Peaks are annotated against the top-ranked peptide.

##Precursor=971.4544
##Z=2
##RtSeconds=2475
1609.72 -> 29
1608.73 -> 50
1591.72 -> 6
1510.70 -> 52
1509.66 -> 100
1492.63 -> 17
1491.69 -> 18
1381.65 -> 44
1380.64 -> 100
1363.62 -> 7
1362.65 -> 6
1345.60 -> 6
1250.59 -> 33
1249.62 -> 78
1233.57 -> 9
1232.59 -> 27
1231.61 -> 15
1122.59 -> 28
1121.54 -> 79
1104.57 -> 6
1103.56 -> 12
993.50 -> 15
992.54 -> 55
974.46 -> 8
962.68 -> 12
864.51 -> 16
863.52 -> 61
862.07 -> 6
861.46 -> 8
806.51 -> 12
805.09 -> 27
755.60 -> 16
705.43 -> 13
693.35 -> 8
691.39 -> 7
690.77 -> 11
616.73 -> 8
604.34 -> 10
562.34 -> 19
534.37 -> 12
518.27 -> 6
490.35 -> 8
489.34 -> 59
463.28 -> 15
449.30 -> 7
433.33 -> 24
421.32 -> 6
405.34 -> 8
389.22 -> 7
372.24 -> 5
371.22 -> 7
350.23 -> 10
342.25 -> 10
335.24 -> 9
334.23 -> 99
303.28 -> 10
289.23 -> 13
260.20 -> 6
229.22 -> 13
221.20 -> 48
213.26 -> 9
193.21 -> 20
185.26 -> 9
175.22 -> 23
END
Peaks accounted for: y1 at 175.22, y2 at 303.28, y3 at 489.34, y4 at 604.34, y5 at 705.43, y6 at 806.51, y7 at 863.52, y8 at 992.54, y9 at 1121.54, y10 at 1249.62, y11 at 1380.64, y11++ at 690.77, y12 at 1509.66, y12++ at 755.60, y13 at 1608.73, y13++ at 805.09, y14++ at 861.46, b2 at 221.20, b3 at 334.23, b4 at 433.33, b5 at 562.34, b6 at 693.35, y8-H2O at 974.46, y9-H2O at 1103.56, y10-H2O at 1231.61, y10-NH3 at 1232.59, y11-H2O at 1362.65, y11-NH3 at 1363.62, y12-H2O at 1491.69, y13-NH3 at 1591.72, a2 at 193.21, a4 at 405.34, a5 at 534.37, p-H2O++ at 962.68, y3 13C at 490.35, y7 13C at 864.51, y8 13C at 993.50, y9 13C at 1122.59, y10-NH3 13C at 1233.57, y10 13C at 1250.59, y11 13C at 1381.65, y12-H2O 13C at 1492.63, y12 13C at 1510.70, y13 13C at 1609.72
Interpretation: GYIVEMQEEGTTDWKR
Certainty: 99%
PTMs: none
Monoisotopic mass: 1940.8938 Da
Observed mass: 1940.894 Da

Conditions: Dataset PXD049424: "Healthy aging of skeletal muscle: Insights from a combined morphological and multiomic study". The sample was sourced from Homo sapiens. Experimental condition: material: skeletal muscle biopsy; clinical group: healthy (no neuromuscular disorder); extract: whole tissue protein lysate, tryptic digest. Protein digestion was performed with trypsin. The instrument in this experiment was Orbitrap Fusion Lumos; ions were fragmented by HCD. The fragment scans are low resolution (about ±0.5 m/z).